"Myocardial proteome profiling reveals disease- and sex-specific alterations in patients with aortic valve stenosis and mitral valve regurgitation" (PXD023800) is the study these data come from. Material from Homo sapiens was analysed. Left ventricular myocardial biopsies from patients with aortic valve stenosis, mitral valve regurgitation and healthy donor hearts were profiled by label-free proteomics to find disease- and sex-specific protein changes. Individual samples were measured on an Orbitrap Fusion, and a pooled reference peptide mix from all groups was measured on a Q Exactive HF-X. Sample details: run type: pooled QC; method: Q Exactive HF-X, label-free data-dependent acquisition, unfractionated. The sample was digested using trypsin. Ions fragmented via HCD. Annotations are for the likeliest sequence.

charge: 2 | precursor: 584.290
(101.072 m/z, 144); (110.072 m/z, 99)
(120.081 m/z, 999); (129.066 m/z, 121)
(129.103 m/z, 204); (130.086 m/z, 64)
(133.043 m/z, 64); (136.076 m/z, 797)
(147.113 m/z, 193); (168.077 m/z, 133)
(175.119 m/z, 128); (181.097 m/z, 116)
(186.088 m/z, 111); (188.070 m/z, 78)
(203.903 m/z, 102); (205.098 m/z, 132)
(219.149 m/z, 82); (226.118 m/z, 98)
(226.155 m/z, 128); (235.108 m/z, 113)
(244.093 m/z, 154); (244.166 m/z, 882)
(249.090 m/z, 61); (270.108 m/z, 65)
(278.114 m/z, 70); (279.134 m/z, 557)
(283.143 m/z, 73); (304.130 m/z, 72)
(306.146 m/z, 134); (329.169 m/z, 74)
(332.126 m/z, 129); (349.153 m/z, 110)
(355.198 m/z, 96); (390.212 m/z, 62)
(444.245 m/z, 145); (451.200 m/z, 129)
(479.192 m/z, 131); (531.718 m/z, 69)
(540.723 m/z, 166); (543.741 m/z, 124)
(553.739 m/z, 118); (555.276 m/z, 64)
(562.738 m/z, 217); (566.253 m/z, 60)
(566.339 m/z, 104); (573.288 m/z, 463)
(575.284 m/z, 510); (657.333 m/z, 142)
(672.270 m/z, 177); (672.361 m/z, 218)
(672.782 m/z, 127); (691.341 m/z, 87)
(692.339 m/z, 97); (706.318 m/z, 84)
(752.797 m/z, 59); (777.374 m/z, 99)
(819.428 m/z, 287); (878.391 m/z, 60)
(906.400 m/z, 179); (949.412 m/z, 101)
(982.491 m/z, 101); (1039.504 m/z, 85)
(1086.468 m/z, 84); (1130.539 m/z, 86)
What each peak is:
147.113 → y1 +K
244.166 → y2 +P
444.245 → y4 +AQ[Deamidated]
573.288 → y5 +E
672.361 → y6 +V
819.428 → y7 +F
982.491 → y8 +Y
1039.504 → y9 +G
186.088 → b2 +QG
349.153 → b3 +Y
129.103 → y1-H2O
130.086 → y1-NH3
226.155 → y2-H2O
355.198 → y3-H2O
555.276 → y5-H2O
168.077 → b2-H2O
332.126 → b3-NH3
479.192 → b4-NH3
706.318 → b6-H2O
906.400 → b8-H2O
101.072 → a1
575.284 → precursor-H2O++
120.081 → F immonium
136.076 → Y immonium
Interpretation: QGYFVEAQ[Deamidated]PK
Probability: 98%
Mods: deamidation on Q8
Theoretical neutral mass: 1166.5608 Da
Share of listed intensity explained: 58%
Bonds covered: 8 of 9
From protein: Serum amyloid P-component (APCS, P02743)
Organism: Homo sapiens